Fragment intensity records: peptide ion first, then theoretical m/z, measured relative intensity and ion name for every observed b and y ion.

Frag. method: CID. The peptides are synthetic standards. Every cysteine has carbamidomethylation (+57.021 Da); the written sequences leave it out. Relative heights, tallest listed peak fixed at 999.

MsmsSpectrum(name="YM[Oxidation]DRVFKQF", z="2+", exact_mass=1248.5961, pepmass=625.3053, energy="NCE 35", m_z=np.array([294.145, 311.106, 412.742, 414.689, 422.240, 426.133, 470.256, 478.737, 542.766, 543.774, 569.308, 582.234, 668.377, 681.302, 824.478, 828.371, 939.505, 956.466]), h=np.array([170, 20, 20, 20, 90, 70, 20, 180, 999, 410, 70, 40, 20, 120, 110, 300, 90, 909]), ann=["y2", "b2", "y6^2+", "b6^2+", "y3", "b3", "y7^2+", "b7^2+", "b8^2+", "y8^2+", "y4", "b4", "y5", "b5", "y6", "b6", "y7", "b7"])

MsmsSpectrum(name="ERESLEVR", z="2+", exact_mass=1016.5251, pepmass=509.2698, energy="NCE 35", m_z=np.array([175.119, 274.187, 286.151, 403.230, 415.194, 444.749, 502.226, 516.314, 603.346, 615.310, 732.389, 744.352, 843.421]), h=np.array([90, 919, 20, 40, 30, 679, 40, 20, 70, 110, 100, 999, 110]), ann=["y1", "y2", "b2", "y3", "b3", "y7^2+", "b4", "y4", "y5", "b5", "y6", "b6", "b7"])

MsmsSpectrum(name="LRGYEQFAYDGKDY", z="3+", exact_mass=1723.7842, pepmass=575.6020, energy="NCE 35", m_z=np.array([182.081, 270.192, 297.108, 310.164, 374.193, 380.661, 416.180, 425.203, 447.727, 482.225, 483.246, 489.714, 490.277, 553.743, 564.777, 597.251, 618.264, 619.320, 622.291, 650.801, 699.796, 714.849, 728.307, 747.378, 760.315, 772.362, 806.357, 831.352, 894.447, 965.484, 978.420]), h=np.array([94, 12, 71, 12, 106, 259, 106, 59, 364, 247, 917, 129, 82, 94, 294, 411, 12, 47, 235, 24, 82, 646, 24, 129, 999, 835, 24, 341, 106, 153, 71]), ann=["y1", "b2", "y2", "b5^2+", "b6^2+", "y6^2+", "y7^2+", "y3", "b7^2+", "y4", "b8^2+", "y8^2+", "b4", "y9^2+", "b9^2+", "y5", "y10^2+", "b5", "b10^2+", "b11^2+", "y11^2+", "b12^2+", "y12^2+", "b6", "y6", "b13^2+", "y13^2+", "y7", "b7", "b8", "y8"])

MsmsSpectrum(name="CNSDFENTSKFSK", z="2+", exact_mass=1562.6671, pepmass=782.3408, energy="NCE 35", m_z=np.array([234.145, 275.081, 349.198, 362.113, 381.213, 470.740, 477.140, 509.308, 544.275, 596.340, 601.788, 624.208, 645.304, 665.772, 697.388, 702.326, 709.288, 753.251, 811.431, 867.294, 940.473, 968.341, 1055.373, 1087.542, 1183.468, 1202.569, 1289.601, 1330.537, 1417.569]), h=np.array([111, 296, 74, 111, 518, 296, 407, 185, 259, 333, 74, 148, 185, 185, 407, 222, 259, 259, 814, 74, 518, 74, 37, 999, 111, 333, 444, 222, 148]), ann=["y2", "b2", "y6^2+", "b3", "y3", "y8^2+", "b4", "y4", "y9^2+", "y5", "y10^2+", "b5", "y11^2+", "b11^2+", "y6", "y12^2+", "b12^2+", "b6", "y7", "b7", "y8", "b8", "b9", "y9", "b10", "y10", "y11", "b11", "b12"])

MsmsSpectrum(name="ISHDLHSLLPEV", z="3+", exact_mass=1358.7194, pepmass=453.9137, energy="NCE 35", m_z=np.array([227.108, 344.182, 508.780, 557.306, 621.828, 1016.552]), h=np.array([20, 30, 110, 30, 999, 20]), ann=["b4^2+", "y3", "b9^2+", "b10^2+", "b11^2+", "b9"])

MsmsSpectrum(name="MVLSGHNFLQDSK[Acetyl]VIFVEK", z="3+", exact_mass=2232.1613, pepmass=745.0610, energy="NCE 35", m_z=np.array([231.116, 261.650, 276.155, 313.160, 318.192, 344.200, 367.726, 375.224, 431.232, 443.716, 452.779, 496.295, 500.258, 522.292, 553.808, 564.287, 617.838, 621.800, 625.313, 635.376, 665.316, 674.380, 734.445, 739.356, 750.369, 799.903, 804.935, 856.445, 873.465, 886.424, 901.975, 904.550, 929.980, 945.491, 979.514, 991.582, 999.508, 1002.033, 1044.035, 1051.568, 1106.609, 1127.567, 1234.668, 1242.594, 1329.626, 1347.752]), h=np.array([60, 20, 100, 20, 10, 30, 20, 200, 30, 50, 30, 130, 40, 859, 110, 100, 130, 220, 10, 609, 290, 90, 839, 20, 80, 559, 20, 999, 60, 80, 50, 290, 559, 260, 470, 200, 160, 999, 250, 100, 240, 140, 110, 80, 40, 30]), ann=["b2", "y4^2+", "y2", "b6^2+", "y5^2+", "b3", "y6^2+", "y3", "b4", "b8^2+", "y7^2+", "y8^2+", "b9^2+", "y4", "y9^2+", "b10^2+", "y10^2+", "b11^2+", "b6", "y5", "b12^2+", "y11^2+", "y6", "b7", "b13^2+", "b14^2+", "y13^2+", "b15^2+", "y14^2+", "b8", "y15^2+", "y7", "b16^2+", "y16^2+", "b17^2+", "y8", "b9", "y17^2+", "b18^2+", "y18^2+", "y9", "b10", "y10", "b11", "b12", "y11"])

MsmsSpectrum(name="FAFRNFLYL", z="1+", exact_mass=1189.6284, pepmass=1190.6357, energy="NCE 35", m_z=np.array([366.181, 522.282, 636.325, 783.394, 825.462, 896.478, 972.530, 1043.567, 1059.541]), h=np.array([40, 420, 240, 150, 180, 360, 120, 60, 999]), ann=["b3", "b4", "b5", "b6", "y6", "b7", "y7", "y8", "b8"])

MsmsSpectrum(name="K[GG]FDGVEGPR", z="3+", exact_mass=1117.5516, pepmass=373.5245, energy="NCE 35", m_z=np.array([136.589, 175.119, 229.622, 272.172, 279.156, 307.666, 329.193, 331.169, 365.180, 390.214, 395.690, 424.201, 438.714, 458.236, 505.241, 562.262, 661.330]), h=np.array([20, 90, 220, 100, 20, 20, 529, 509, 30, 20, 310, 90, 20, 999, 100, 260, 250]), ann=["y2^2+", "y1", "y4^2+", "y2", "y5^2+", "y6^2+", "y3", "b5^2+", "y7^2+", "b2", "b6^2+", "b7^2+", "y8^2+", "y4", "b3", "b4", "b5"])

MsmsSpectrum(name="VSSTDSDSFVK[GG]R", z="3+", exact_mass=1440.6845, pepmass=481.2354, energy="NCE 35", m_z=np.array([175.119, 187.108, 258.666, 332.200, 375.716, 417.257, 433.230, 516.325, 534.259, 584.783, 628.299, 663.394, 671.815, 692.273, 750.426, 779.305, 926.374]), h=np.array([20, 70, 20, 30, 60, 90, 10, 100, 40, 60, 999, 50, 470, 20, 20, 10, 20]), ann=["y1", "b2", "y3^2+", "y4^2+", "y5^2+", "y2", "y6^2+", "y3", "y8^2+", "y9^2+", "y10^2+", "y4", "y11^2+", "b7", "y5", "b8", "b9"])

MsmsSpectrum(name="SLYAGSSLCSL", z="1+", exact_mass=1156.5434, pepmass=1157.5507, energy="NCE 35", m_z=np.array([364.187, 379.165, 435.224, 492.249, 579.281, 666.313, 723.334, 779.393, 794.371, 939.424, 957.435, 1026.456]), h=np.array([10, 120, 30, 100, 220, 210, 470, 400, 799, 689, 999, 430]), ann=["b3", "y3", "b4", "y4", "y5", "y6", "y7", "b8", "y8", "b9", "y9", "b10"])

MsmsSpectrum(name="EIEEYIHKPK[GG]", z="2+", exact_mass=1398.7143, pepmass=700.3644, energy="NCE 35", m_z=np.array([243.134, 261.156, 358.208, 368.727, 372.177, 450.259, 457.716, 486.303, 501.219, 514.780, 570.290, 579.301, 623.362, 635.843, 664.282, 736.446, 777.367, 899.510, 914.425, 1028.552, 1042.520, 1139.573, 1157.595]), h=np.array([30, 130, 999, 10, 40, 70, 10, 609, 80, 150, 170, 310, 789, 410, 170, 340, 120, 260, 300, 130, 420, 30, 100]), ann=["b2", "y1", "y2", "y5^2+", "b3", "y6^2+", "b7^2+", "y3", "b4", "y7^2+", "b9^2+", "y8^2+", "y4", "y9^2+", "b5", "y5", "b6", "y6", "b7", "y7", "b8", "b9", "y8"])

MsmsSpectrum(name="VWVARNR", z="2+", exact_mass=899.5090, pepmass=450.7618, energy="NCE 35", m_z=np.array([175.119, 258.654, 286.155, 289.162, 308.188, 363.706, 385.223, 401.228, 445.263, 456.261, 516.300, 612.362, 615.369, 726.405, 801.448]), h=np.array([481, 629, 999, 148, 278, 37, 240, 740, 148, 111, 296, 204, 407, 314, 19]), ann=["y1", "y4^2+", "b2", "y2", "y5^2+", "b6^2+", "b3", "y6^2+", "y3", "b4", "y4", "b5", "y5", "b6", "y6"])